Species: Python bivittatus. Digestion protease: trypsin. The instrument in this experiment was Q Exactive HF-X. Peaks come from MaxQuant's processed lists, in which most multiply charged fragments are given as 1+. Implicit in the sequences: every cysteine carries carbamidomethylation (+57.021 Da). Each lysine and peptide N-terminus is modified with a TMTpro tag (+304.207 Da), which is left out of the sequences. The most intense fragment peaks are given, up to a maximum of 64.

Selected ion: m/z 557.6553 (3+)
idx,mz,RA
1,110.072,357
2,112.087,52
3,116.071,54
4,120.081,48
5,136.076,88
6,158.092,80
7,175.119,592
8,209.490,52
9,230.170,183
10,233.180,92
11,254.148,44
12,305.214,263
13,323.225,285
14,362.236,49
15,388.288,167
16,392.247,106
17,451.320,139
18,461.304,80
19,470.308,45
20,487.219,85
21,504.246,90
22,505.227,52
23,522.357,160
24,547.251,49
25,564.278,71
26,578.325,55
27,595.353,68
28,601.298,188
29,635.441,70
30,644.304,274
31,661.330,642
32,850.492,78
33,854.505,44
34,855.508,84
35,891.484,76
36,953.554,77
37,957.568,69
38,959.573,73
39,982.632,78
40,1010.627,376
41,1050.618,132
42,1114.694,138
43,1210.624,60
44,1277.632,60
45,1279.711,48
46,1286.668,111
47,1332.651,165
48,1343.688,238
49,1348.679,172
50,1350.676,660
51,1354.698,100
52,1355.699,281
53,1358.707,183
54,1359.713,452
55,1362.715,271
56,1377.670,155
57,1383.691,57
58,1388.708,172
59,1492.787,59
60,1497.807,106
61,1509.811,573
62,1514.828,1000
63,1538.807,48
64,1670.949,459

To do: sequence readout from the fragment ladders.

The precursor m/z of 557.6553 at charge 3+ translates to a neutral mass of 1669.944 Da.

Starting from water plus a proton (19.018), the y series reads from the C-terminus:
y1 175.119: +156.101 = R
y? 564.278: +389.159 = a stretch of undetermined residues
y? 661.330: +97.052 = P
y? 1279.711: +618.381 = a gap that could be K(+304.21) + W
Beyond the last y ion, up to the whole peptide (MH+): 391.24 = S with the terminal +304.21

Here is the b series, read from the N-terminus and starting from a proton (1.007):
b1 392.247: +391.240 = S with the terminal +304.21
b2 578.325: +186.078 = W
b3 1010.627: +432.302 = K(+304.21)

From these steps alone: SWKP[389.159]R.

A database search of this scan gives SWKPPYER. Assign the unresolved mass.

389.159: PYE, 389.159 by calculation
The peptide's calculated mass is 1669.944 Da.

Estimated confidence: 0.99
Peak annotations: 661.330 y5 | 175.119 y1 | 1670.949 parent | 1010.627 b3 | 644.304 y5-NH3 | 305.214 cleaved tag | 392.247 b1 | 136.076 Imm-Y | 487.219 internal-PPYE | 158.092 y1-NH3 | 982.632 a3 | 564.278 y4 | 578.325 b2 | 112.087 Imm-R-NH3 | 547.251 y4-NH3 | 1279.711 y7